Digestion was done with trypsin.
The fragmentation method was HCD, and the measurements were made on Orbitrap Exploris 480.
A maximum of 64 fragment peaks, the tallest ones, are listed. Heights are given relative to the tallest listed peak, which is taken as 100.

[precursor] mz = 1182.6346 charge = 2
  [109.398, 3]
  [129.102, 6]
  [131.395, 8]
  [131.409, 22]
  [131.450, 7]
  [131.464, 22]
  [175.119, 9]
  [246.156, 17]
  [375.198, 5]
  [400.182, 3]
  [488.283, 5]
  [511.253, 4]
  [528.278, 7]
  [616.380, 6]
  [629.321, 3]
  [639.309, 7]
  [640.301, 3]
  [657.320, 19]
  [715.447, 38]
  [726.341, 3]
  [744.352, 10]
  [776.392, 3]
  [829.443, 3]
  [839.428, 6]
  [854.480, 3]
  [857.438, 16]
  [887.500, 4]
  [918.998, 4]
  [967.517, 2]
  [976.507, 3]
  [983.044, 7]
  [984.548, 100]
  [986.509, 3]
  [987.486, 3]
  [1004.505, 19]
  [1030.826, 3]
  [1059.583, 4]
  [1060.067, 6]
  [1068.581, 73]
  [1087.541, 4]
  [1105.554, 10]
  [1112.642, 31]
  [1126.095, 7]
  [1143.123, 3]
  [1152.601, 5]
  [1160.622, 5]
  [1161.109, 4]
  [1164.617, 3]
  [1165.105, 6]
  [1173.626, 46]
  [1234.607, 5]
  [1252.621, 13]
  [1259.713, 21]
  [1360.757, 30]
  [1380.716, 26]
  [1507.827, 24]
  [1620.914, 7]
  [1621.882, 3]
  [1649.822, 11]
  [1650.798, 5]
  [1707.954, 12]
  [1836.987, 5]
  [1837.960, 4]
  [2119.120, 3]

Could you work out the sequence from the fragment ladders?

In neutral form, the 2+ precursor at m/z 1182.6346 has a mass of 2363.255 Da.

y series, C-terminal residue first, counted from water plus a proton (19.018):
y1 175.119: +156.101 = R
y2 246.156: +71.037 = A
y3 375.198: +129.042 = E
y4 488.283: +113.085 = L/I
y5 616.380: +128.097 = K
y6 715.447: +99.067 = V
y8 887.500: +172.053 = a gap that could be D + G
y9 984.548: +97.048 = P
y10 1112.642: +128.094 = K
y11 1259.713: +147.071 = F
y12 1360.757: +101.044 = T
y13 1507.827: +147.070 = F
y14 1620.914: +113.087 = L/I
y15 1707.954: +87.040 = S
y16 1836.987: +129.033 = E
Remainder from the last y ion to MH+: 527.27 = a gap, not read here

The b series is read from the N-terminus and starts from a proton (1.007):
b? 400.182: +399.175 = a gap, not read here
b? 528.278: +128.096 = K
b? 657.320: +129.042 = E
b? 744.352: +87.032 = S
b? 857.438: +113.086 = L/I
b? 1004.505: +147.067 = F
b? 1105.554: +101.049 = T
b? 1252.621: +147.067 = F
b? 1380.716: +128.095 = K
b? 1649.822: +269.106 = a gap, not read here
b? 2119.120: +469.298 = a gap, not read here
Spacing between the final b ion and MH+ minus water: 227.13 = a gap that could be A + R, or L/I + N, or Q + V

What the steps support is {399.175}KESLFTFKP{172.053}VKLEAR; they leave the rest open. L = Leu or Ile.

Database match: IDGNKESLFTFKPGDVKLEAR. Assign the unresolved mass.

399.175 = IDGN (calculated 399.175)
172.053 = GD (calculated 172.048)
Its calculated mass is 2363.249 Da, and the precursor gives 2363.255.

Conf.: 99%
Fragment ions:
- 984.548: y9
- 1068.581: y19^2+
- 1173.626: parent-H2O^2+
- 715.447: y6
- 1112.642: y10
- 1360.757: y12
- 1380.716: b12
- 1507.827: y13
- 1259.713: y11
- 657.320: b6
- 1004.505: b9
- 246.156: y2
- 857.438: b8
- 1252.621: b11
- 1707.954: y15
- 1649.822: b15
- 744.352: b7
- 1105.554: b10
- 175.119: y1
- 1620.914: y14
- 983.044: y17^2+
- 639.309: b6-H2O
- 528.278: b5
- 1126.095: y20^2+
- 1060.067: b19^2+
- 839.428: b8-H2O
- 616.380: y5
- 375.198: y3
- 1836.987: y16
- 488.283: y4
- 1234.607: b11-H2O
- 918.998: y16^2+
- 511.253: b5-NH3
- 887.500: y8
- 1087.541: b10-H2O
- 400.182: b4
- 829.443: a8
- 640.301: b6-NH3
- 987.486: b9-NH3
- 726.341: b7-H2O
- 854.480: y15^2+
- 2119.120: b19
- 629.321: a6
- 976.507: a9
- 967.517: y9-NH3